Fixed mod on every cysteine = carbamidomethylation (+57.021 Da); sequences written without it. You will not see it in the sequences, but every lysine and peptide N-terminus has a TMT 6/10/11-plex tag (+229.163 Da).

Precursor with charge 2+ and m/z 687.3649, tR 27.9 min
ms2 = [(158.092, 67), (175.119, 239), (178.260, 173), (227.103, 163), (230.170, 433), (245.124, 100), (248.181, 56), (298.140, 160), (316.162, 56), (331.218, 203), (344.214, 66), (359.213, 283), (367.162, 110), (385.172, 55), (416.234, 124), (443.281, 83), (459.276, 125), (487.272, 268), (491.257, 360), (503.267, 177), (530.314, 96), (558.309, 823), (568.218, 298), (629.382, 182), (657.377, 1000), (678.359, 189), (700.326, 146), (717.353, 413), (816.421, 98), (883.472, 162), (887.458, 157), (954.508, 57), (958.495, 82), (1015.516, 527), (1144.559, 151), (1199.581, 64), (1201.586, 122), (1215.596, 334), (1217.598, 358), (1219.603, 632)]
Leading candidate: EGAAVPEASASR
Estimated confidence: 99%
Elemental formula: C54[13C]4H97N16[15N]O21; Theoretical neutral mass: 1372.7149 Da; Share of listed intensity explained: 71%; Bond coverage: 8 of 11; Residues whose order the peaks leave open: P6-E7, S9-S11
Identified fragments:
b5	657.377
b4	558.309
y11	1015.516
cleaved tag	230.170
y7	717.353
y5	491.257
b1	359.213
b3	487.272
y1	175.119
a1	331.218
precursor-H2O++	678.359
a5	629.382
int PE	227.103
b7	883.472
int PEA	298.140
y9	887.458
y7-NH3	700.326
a3	459.276
b2	416.234
y2-NH3	245.124
y8	816.421
a4	530.314
y10	958.495
y1-NH3	158.092
b8	954.508
y3-NH3	316.162
int PEAS	385.172

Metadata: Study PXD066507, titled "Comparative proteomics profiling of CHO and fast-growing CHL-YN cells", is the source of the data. Organism(s): Cricetulus griseus. Sample conditions: tmt channels: CHO-K1-IgG cells, CHL-YN-IgG cells, lung tissue (triplicates); fraction: 23. Proteolytic enzyme: trypsin. Instrument = Orbitrap Fusion Lumos; fragmentation = HCD.